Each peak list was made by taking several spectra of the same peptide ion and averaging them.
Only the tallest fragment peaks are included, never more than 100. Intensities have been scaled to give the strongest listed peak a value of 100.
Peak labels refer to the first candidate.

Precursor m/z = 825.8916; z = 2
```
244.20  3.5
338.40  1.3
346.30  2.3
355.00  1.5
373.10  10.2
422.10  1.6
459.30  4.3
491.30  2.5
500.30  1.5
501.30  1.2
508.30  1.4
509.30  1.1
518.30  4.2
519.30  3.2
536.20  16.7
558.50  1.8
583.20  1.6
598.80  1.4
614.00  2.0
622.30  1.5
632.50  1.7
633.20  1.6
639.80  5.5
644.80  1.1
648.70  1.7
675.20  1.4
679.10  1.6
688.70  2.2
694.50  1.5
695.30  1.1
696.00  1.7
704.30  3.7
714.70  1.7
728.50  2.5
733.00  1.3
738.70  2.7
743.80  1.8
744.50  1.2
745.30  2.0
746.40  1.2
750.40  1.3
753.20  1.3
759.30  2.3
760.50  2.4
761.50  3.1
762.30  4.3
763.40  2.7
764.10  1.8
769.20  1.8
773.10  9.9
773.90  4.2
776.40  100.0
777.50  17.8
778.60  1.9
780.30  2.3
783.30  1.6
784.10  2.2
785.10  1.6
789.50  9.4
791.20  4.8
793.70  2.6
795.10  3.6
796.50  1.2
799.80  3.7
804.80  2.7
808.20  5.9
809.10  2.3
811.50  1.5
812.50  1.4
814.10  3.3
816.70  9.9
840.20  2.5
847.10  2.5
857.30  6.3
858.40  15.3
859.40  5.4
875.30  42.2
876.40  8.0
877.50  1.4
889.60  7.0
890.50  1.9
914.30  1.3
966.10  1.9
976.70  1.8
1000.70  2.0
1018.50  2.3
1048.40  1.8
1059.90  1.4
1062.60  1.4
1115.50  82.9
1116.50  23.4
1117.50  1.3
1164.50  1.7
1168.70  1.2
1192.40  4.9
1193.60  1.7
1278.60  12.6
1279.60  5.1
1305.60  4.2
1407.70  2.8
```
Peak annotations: 346.30 -> y3 | 459.30 -> y4 | 776.40 -> y7 | 889.60 -> y8 | 1018.50 -> y9 | 1115.50 -> y10 | 1278.60 -> y11 | 639.80 -> y11²⁺ | 1407.70 -> y12 | 704.30 -> y12²⁺ | 244.20 -> b2 | 373.10 -> b3 | 536.20 -> b4 | 762.30 -> b6 | 875.30 -> b7 | 1192.40 -> b10 | 1305.60 -> b11 | 759.30 -> y7-NH3 | 518.30 -> b4-H2O | 857.30 -> b7-H2O | 858.40 -> b7-NH3 | 816.70 -> parent-H2O²⁺ | 763.40 -> b6+i | 777.50 -> y7+i | 859.40 -> b7-NH3+i | 876.40 -> b7+i | 890.50 -> y8+i | 1116.50 -> y10+i | 1193.60 -> b10+i | 1279.60 -> y11+i
Ranked matches:
* NEEYPEIPGYLGNR: 0.99
PTMs: none
Elemental formula: C73H107N19O25
Source protein: Transcription initiation factor TFIID subunit 4 (taf4, Q9P7S4)
Location: 25-38

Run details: Sample organism: Schizosaccharomyces pombe. Ions fragmented via CID. Fragment tolerance: 0.5 m/z.